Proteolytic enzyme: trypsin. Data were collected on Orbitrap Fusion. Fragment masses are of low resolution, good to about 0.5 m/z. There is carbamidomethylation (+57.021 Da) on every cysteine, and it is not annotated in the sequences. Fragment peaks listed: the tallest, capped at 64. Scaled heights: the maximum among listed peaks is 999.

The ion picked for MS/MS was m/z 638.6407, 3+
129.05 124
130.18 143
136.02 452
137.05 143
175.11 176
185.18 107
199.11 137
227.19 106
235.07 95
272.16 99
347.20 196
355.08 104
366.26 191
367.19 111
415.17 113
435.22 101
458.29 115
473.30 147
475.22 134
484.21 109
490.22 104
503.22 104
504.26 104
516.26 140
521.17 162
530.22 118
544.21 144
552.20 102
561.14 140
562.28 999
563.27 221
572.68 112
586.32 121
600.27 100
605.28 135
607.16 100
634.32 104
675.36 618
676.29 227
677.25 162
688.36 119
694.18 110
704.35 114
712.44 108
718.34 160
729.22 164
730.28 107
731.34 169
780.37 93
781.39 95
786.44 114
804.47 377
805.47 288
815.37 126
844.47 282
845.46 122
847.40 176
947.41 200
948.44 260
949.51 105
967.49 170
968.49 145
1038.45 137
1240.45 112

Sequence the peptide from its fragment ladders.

With m/z 638.6407 and charge 3+, the precursor has a neutral mass of 1912.900 Da.

The y-ion series, read from the C-terminus, with a start of 19.018 (water plus a proton):
y1 175.11: +156.09 = R
y3 347.20: +172.09 = maybe A + T, or D + G; order not shown
y4 475.22: +128.02 = K/Q
y5 562.28: +87.06 = S
y6 675.36: +113.08 = L/I
y7 804.47: +129.11 = E
y8 967.49: +163.02 = Y
y9 1038.45: +70.96 = A
Last y ion to MH+: 875.46 = a gap that this step does not resolve

b ladder, read from the N-terminal end, beginning with a proton (1.007):
b? 503.22: +502.21 = a gap that this step does not resolve
b? 600.27: +97.05 = P
b? 729.22: +128.95 = E
b? 947.41: +218.19 = maybe A + F, or A + M(+15.99), or M + S; order not shown

Joining the ladders at b 729.22 and y 1038.45: 147.24 = F

That gives <502.21>PEFAYELS(K/Q)<172.09>R; these steps do not settle the rest. Each L may be isoleucine.

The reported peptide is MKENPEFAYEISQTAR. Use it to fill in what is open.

MKEN accounts for the 502.21 gap (calc. 502.221).
TA accounts for the 172.09 gap (calc. 172.085).
Total: 1912.899 Da calculated, 1912.900 Da from the precursor.

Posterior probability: 99%
Peak annotations: [(136.02, "Imm-Y"), (175.11, "y1"), (347.20, "y3"), (475.22, "y4"), (484.21, "y8++"), (503.22, "b4"), (562.28, "y5"), (563.27, "y5 M+1"), (600.27, "b5"), (675.36, "y6"), (676.29, "y6 M+1"), (729.22, "b6"), (786.44, "y7-H2O"), (804.47, "y7"), (947.41, "b8"), (967.49, "y8"), (1038.45, "y9")]